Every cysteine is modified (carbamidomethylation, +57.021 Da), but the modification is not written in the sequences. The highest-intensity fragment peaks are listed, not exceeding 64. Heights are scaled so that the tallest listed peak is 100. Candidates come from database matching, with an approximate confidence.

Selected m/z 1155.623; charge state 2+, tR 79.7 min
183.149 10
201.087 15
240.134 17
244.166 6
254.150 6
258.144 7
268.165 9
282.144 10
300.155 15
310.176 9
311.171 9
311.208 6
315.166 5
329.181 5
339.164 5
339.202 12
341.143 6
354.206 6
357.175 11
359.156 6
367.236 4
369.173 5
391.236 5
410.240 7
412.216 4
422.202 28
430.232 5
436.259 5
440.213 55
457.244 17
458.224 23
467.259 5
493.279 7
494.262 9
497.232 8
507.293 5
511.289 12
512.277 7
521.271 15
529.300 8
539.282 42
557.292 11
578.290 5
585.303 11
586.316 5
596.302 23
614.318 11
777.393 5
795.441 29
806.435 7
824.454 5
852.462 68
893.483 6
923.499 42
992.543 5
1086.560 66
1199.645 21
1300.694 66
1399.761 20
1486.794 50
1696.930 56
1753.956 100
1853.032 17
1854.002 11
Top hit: EAVGTVGPISVTIYAGPLQFYK (0.99)
PTMs: none
Intensity explained: 83%
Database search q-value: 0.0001
Organism: Psylliodes chrysocephalus
Residues whose order the peaks leave open: E1-A2, P8-I9, P17-L18, Y21-K22
Matched peaks: 310.176 (y2 +YK), 457.244 (y3 +F), 585.303 (y4 +Q), 795.441 (y6 +PL), 852.462 (y7 +G), 923.499 (y8 +A), 1086.560 (y9 +Y), 1199.645 (y10 +I), 1300.694 (y11 +T), 1399.761 (y12 +V), 1486.794 (y13 +S), 1696.930 (y15 +PI), 1753.956 (y16 +G), 1853.032 (y17 +V), 201.087 (b2 +EA), 300.155 (b3 +V), 357.175 (b4 +G), 458.224 (b5 +T), 557.292 (b6 +V), 614.318 (b7 +G), 824.454 (b9 +PI), 1854.002 (b19), 282.144 (b3-H2O), 339.164 (b4-H2O), 440.213 (b5-H2O), 539.282 (b6-H2O), 596.302 (b7-H2O), 806.435 (b9-H2O), 992.543 (b11-H2O), 329.181 (a4), 430.232 (a5), 529.300 (a6), 586.316 (a7), 240.134 (int VGT-H2O), 254.150 (int VGP), 258.144 (int VGT), 268.165 (int GPI), 315.166 (int GTVG), 339.202 (int PLQ), 367.236 (int VGPI)

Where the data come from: This one is from Psylliodes chrysocephalus. Sample conditions: material: whole body, adult females (pool of 4). The protease used was trypsin. Mass spectrometer Q Exactive, fragmentation HCD.